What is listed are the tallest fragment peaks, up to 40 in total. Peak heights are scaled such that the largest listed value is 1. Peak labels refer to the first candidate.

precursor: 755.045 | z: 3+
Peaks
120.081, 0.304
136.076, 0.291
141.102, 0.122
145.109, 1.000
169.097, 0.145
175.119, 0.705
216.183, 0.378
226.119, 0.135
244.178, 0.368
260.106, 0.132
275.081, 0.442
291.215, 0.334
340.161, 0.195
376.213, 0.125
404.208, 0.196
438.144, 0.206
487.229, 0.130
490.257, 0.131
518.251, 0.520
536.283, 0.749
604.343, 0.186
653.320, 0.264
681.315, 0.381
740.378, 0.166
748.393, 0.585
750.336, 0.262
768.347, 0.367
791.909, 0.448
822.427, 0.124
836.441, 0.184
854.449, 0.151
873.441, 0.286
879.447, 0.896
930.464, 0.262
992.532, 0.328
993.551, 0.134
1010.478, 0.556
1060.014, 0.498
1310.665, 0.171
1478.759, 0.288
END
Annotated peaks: {"y1": 175.119, "y4": 536.283, "y13++": 748.393, "y14++": 791.909, "y15++": 873.441, "y16++": 930.464, "y17++": 1010.478, "b1": 244.178, "b2": 404.208, "b3": 518.251, "b4": 681.315, "b5": 768.347, "y6-NH3": 822.427, "y7-NH3": 879.447, "y8-NH3": 992.532, "y11-NH3": 1310.665, "y13-NH3": 1478.759, "b5-H2O": 750.336, "a1": 216.183, "a2": 376.213, "a3": 490.257, "a4": 653.320, "internal PA-CO": 141.102, "internal PA": 169.097, "internal PAG": 226.119, "internal C[+57.0215]N": 275.081, "internal PAGN": 340.161, "internal C[+57.0215]NY": 438.144, "internal PAGNF": 487.229, "imm. F": 120.081, "imm. Y": 136.076, "cleaved tag": 145.109}
Peptide: [+144.1021]-VC[+57.0215]NYSPAGNFIGFRPYTR (90%)
Chemical formula: C100[13C]3H151N28[15N]O27S
Calculated mass: 2262.1126 Da
Cleavages seen: 7 of 17
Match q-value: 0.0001
Specificity: one end was not made by the enzyme

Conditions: Species of origin: Mus musculus. Sample conditions: material: sperm; itraq mix: Cmtm4 knockout and wild type. Proteins were subjected to digestion with trypsin. Data acquired on Q Exactive.